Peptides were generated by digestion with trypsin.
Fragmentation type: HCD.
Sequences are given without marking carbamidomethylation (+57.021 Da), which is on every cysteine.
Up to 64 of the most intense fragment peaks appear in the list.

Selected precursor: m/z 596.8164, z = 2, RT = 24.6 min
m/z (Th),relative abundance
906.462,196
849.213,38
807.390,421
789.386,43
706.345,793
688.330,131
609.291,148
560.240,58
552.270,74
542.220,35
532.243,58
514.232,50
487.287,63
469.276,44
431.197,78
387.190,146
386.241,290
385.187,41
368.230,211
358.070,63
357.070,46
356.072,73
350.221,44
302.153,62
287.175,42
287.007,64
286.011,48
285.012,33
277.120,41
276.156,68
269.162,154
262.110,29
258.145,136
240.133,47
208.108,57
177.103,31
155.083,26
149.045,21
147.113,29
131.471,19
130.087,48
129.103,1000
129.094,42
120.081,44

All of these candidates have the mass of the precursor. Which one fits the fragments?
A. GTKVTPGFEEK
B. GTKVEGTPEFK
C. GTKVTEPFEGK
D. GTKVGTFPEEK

Option A, GTKVTPGFEEK.

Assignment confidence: 0.99
Fragment ions: 120.081 imm F, 129.103 y1-H2O, 130.087 y1-NH3, 147.113 y1, 155.083 int. PG, 258.145 y2-H2O, 269.162 b3-H2O, 276.156 y2, 277.120 int. FE, 287.175 b3, 302.153 int. PGF, 368.230 b4-H2O, 386.241 b4, 387.190 y3-H2O, 431.197 int. PGFE, 469.276 b5-H2O, 487.287 b5, 552.270 y4, 560.240 int. PGFEE, 609.291 y5, 688.330 y6-H2O, 706.345 y6, 789.386 y7-H2O, 807.390 y7, 906.462 y8